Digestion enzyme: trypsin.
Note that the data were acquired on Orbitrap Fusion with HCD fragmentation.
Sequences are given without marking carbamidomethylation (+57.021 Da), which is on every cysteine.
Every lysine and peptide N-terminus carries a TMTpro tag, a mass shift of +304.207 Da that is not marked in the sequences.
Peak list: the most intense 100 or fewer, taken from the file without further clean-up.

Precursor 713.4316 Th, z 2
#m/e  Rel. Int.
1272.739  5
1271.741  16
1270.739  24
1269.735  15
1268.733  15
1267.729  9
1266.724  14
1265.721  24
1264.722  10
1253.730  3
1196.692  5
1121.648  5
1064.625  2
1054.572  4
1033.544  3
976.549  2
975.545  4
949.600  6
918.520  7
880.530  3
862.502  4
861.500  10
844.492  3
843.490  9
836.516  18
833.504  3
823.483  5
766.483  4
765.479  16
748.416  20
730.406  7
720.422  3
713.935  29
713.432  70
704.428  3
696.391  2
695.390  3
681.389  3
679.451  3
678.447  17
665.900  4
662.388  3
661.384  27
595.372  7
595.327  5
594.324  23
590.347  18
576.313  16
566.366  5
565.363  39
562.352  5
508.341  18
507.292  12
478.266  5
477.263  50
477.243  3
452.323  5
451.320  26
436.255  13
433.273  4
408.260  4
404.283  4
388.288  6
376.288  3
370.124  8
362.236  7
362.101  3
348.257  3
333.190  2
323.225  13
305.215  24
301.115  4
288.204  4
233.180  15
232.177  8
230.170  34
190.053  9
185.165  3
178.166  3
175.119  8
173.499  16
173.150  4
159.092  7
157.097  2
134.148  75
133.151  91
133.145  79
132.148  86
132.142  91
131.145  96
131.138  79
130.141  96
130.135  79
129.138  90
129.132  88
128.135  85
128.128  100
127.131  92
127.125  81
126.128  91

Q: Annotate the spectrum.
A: 126.128 = reporter, 127.125 = reporter, 127.131 = reporter, 128.128 = reporter, 128.135 = reporter, 129.132 = reporter, 129.138 = reporter, 130.135 = reporter, 130.141 = reporter, 131.138 = reporter, 131.145 = reporter, 132.142 = reporter, 132.148 = reporter, 133.145 = reporter, 133.151 = reporter, 134.148 = reporter, 305.215 = intact tag, 362.236 = b1, 451.320 = y1, 452.323 = y1 M+1, 477.263 = b2, 478.266 = b2 M+1, 508.341 = y2, 562.352 = a3, 565.363 = y3, 566.366 = y3 M+1, 590.347 = b3, 661.384 = b4, 662.388 = b4 M+1, 678.447 = y4, 679.451 = y4 M+1, 704.428 = p-H2O(2+), 713.432 = p(2+), 713.935 = p(2+) M+1, 720.422 = a5, 730.406 = b5-H2O, 748.416 = b5, 765.479 = y5, 766.483 = y5 M+1, 833.504 = a6, 836.516 = y6, 843.490 = b6-H2O, 844.492 = b6-H2O M+1, 861.500 = b6, 862.502 = b6 M+1, 918.520 = b7, 949.600 = y7, 975.545 = b8, 976.549 = b8 M+1, 1064.625 = y8

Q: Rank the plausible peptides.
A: GDIASLGGK
Certainty: 99%

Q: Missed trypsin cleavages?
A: No, none.

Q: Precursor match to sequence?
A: The calculated value is m/z 713.4315, and the resulting error is +0.2 ppm.